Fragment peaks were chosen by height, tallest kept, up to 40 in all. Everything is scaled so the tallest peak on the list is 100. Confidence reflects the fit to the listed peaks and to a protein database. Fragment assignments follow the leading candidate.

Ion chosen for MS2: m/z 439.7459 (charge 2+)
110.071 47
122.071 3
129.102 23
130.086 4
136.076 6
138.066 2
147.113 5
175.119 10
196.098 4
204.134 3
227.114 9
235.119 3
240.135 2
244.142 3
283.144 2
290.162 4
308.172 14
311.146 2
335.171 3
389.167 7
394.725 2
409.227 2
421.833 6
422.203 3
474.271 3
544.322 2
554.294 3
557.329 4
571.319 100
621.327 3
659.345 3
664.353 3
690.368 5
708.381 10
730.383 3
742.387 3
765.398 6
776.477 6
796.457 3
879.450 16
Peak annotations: {"175.12": "y1", "474.27": "y4", "571.32": "y5", "708.38": "y6", "765.40": "y7", "308.17": "b3", "554.29": "y5-NH3", "690.37": "y6-H2O", "290.16": "b3-H2O", "235.12": "int. HP", "110.07": "imm H"}
Candidate peptides:
  LGHPVAER (prob. 99%)
Chemical formula: C38H63N13O11; Monoisotopic mass: 877.4770 Da; Share of listed intensity explained: 60%; Backbone bonds with an ion: 5 of 7; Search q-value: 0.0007; Precursor neutral mass: 877.477 Da; Residues whose order the peaks leave open: V5-E7

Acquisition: For digestion, trypsin was used. Instrument for these spectra: Orbitrap Exploris 480.